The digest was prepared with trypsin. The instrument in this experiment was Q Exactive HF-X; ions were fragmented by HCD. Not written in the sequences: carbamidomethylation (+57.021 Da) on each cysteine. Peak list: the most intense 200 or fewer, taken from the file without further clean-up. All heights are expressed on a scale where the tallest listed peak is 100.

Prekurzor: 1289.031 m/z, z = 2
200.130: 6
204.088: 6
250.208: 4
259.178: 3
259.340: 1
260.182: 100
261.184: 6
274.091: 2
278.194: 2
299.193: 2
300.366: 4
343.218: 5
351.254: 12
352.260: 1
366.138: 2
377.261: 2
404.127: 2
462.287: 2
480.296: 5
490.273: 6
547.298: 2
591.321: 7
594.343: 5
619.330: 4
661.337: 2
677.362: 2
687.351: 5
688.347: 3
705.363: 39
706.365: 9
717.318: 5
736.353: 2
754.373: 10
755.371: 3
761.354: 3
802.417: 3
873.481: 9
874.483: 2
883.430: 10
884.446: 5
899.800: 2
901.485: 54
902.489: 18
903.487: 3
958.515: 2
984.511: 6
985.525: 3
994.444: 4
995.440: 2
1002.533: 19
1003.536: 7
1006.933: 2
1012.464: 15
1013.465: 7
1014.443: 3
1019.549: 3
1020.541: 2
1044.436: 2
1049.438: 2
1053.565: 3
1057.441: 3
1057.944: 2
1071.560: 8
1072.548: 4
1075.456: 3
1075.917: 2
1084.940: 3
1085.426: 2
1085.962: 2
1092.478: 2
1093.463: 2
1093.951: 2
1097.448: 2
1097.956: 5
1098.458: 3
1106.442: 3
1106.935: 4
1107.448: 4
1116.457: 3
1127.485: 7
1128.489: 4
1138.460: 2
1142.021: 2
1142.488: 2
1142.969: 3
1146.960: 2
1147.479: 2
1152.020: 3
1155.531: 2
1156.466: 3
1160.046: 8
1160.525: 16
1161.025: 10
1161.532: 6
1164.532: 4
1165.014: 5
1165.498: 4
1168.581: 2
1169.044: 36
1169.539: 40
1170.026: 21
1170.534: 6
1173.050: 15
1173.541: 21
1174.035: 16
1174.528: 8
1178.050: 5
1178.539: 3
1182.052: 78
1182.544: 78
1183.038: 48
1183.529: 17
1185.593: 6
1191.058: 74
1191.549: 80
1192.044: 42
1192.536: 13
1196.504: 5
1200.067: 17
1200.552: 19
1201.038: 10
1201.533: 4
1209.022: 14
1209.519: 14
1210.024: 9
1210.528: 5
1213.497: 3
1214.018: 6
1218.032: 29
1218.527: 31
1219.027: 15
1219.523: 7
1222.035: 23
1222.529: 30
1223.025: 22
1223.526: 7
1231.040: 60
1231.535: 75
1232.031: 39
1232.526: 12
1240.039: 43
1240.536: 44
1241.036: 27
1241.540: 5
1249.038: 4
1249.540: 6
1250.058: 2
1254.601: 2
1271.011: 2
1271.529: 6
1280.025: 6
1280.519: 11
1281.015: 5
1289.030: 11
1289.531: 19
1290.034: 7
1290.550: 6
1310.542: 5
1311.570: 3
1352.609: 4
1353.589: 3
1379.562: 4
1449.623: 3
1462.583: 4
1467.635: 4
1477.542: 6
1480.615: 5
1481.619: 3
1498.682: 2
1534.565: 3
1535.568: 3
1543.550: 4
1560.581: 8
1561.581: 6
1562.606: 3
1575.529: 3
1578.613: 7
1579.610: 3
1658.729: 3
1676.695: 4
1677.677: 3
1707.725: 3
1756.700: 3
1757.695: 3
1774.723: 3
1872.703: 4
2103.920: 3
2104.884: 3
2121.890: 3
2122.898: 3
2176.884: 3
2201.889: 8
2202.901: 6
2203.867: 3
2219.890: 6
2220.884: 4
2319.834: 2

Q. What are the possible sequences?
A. R[+6.0201]PTETNPVTS[+79.9663]NS[+79.9663]DEECNETVK[+4.0251] 99%

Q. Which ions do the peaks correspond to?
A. b2 = 260.182 | b8 = 901.485 | p-H3PO4^2 13C = 1240.536 | p-H3PO4^2 = 1240.039 | b6 = 705.363 | p-H3PO4^2 13C2 = 1241.036 | p^2 13C = 1289.531 | b9 = 1002.533 | b8 13C = 902.489 | y8 = 1012.464 | y3 = 351.254 | p^2 = 1289.030 | p-NH3^2 = 1280.519 | y6 = 754.373 | b6 13C = 706.365 | b10-H3PO4 = 1071.560 | b9 13C = 1003.536 | y8 13C = 1013.465 | y9 = 1127.485 | p^2 13C2 = 1290.034 | b5 = 591.321 | y13-H3PO4 = 1578.613 | y19-H3PO4 = 2219.890 | b4 = 490.273 | b11-H3PO4 = 1185.593 | b2 13C = 261.184 | p-H2O^2 = 1280.025 | y12-H3PO4 = 1477.542 | p-H3PO4^2 13C3 = 1241.540 | b3-H2O = 343.218 | y5 = 594.343 | y4 = 480.296 | y10-H3PO4 = 1196.504 | y11-H3PO4 = 1310.542 | p-NH3^2 13C = 1281.015 | b6-H2O = 687.351 | y8-H2O = 994.444 | y9 13C = 1128.489 | y19-H3PO4 13C = 2220.884 | y15 = 1872.703 | b12-H3PO4 = 1352.609 | b13-H3PO4 = 1467.635 | y2 = 250.208 | y6 13C = 755.371 | y15-H3PO4 = 1774.723 | y14-H3PO4 = 1677.677 | b8 13C2 = 903.487 | y12 = 1575.529 | y13-H3PO4 13C = 1579.610 | b7 = 802.417 | y8-H2O 13C = 995.440 | y4-H2O = 462.287 | y6-H2O = 736.353 | int(ECN) = 404.127 | y3 13C = 352.260

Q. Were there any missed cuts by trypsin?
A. None were missed.

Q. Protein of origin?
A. Transcriptional regulator ATRX (ATRX, P46100), residues 666 to 686.

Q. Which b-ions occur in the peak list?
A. b2, b4, b5, b6, b7, b8 and b9.

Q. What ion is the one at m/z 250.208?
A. m/z: 250.208 | Ion: y2 | Description: the last 2 residues (VK), charge 1+